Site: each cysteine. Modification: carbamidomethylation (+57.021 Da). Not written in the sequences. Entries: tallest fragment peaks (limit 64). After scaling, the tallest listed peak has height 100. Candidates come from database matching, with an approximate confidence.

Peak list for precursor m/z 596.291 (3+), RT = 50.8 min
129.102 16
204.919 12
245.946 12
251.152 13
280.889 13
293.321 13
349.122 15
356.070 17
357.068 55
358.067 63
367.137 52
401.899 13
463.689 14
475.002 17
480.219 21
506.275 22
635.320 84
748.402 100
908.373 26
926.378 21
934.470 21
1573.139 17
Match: DNHIAACGSILEACKK
Assignment confidence: high
Could also be: nothing close
Modifications: only the fixed ones; Bond coverage: 6 of 15; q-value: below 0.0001; Protein match: Probable nicotinate-nucleotide pyrophosphorylase [carboxylating] (nadC, P39666); Location: 164-179; Observed mass: 1785.851 Da; Order taken from the database: D1-H3, A5-S9, A13-K16
Annotated peaks:
506.28 → y_4
635.32 → y_5
748.40 → y_6
367.14 → b_3
480.22 → b_4
926.38 → b_9
463.69 → b_9 2+
129.10 → y_1-H2O
349.12 → b_3-H2O
908.37 → b_9-H2O
251.15 → internal-HI

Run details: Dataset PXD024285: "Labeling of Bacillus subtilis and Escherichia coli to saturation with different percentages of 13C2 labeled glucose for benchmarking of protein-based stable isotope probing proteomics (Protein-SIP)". Species listed for the study: Escherichia coli and Bacillus subtilis subsp. subtilis 6051-HGW. The sample: strain: ATCC 6051; material: cells; medium: Bacillus minimal medium with glucose; treatment: glucose-2-13C labeling; dose: 0% 13C2 glucose (natural abundance). Digestion was done with trypsin. The fragmentation method was HCD, and the measurements were made on Q Exactive Plus.